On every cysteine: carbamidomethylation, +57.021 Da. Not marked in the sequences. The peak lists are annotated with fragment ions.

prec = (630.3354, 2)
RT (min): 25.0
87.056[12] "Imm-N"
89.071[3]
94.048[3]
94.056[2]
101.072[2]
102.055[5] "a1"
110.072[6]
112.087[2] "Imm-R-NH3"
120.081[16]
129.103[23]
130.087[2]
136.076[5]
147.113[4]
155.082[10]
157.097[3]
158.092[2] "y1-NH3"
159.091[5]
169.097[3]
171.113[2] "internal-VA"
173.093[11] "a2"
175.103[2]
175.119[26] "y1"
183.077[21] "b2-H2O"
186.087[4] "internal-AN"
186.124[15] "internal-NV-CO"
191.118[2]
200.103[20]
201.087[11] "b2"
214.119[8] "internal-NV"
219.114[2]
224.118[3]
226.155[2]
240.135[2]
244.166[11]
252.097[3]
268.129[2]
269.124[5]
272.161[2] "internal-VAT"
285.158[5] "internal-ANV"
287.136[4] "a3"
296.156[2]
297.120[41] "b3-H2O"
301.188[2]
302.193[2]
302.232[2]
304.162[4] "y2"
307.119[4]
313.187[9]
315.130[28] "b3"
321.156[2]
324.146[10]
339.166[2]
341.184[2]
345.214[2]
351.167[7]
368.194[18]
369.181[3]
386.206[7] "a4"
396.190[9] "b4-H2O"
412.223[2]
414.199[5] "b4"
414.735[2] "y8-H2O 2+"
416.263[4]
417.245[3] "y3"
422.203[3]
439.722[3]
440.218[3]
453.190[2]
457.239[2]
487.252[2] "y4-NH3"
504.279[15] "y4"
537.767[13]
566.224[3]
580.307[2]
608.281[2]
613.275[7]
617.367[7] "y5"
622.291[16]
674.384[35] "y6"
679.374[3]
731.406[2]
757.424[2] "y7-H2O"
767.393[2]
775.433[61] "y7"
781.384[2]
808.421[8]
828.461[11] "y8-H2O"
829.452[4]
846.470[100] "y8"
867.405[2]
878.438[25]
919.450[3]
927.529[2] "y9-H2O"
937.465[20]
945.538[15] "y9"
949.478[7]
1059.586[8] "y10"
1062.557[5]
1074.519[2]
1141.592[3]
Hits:
1. EANVATGISIER - confident
Mods: none
Calculated monoisotopic mass: 1258.6517 Da
Intensity explained: 58%
Measured neutral mass: 1258.656 Da
Order taken from the database: E1-A2
Another precursor seems to contribute: AQLAPYSDQLR, charge 2, m/z 631.33; its peaks: b2 200.103, b3 313.187, y3 416.263, y6 781.384, y7 878.438, y8 949.478, y9 1062.557

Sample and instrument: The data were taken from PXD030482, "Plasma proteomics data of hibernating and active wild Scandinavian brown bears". Organism: Ursus arctos arctos. Experimental condition: material: blood plasma (EDTA); extract: 50K MWCO filter permeate. The digesting enzyme was trypsin. How were the spectra acquired? On Q Exactive HF, using HCD.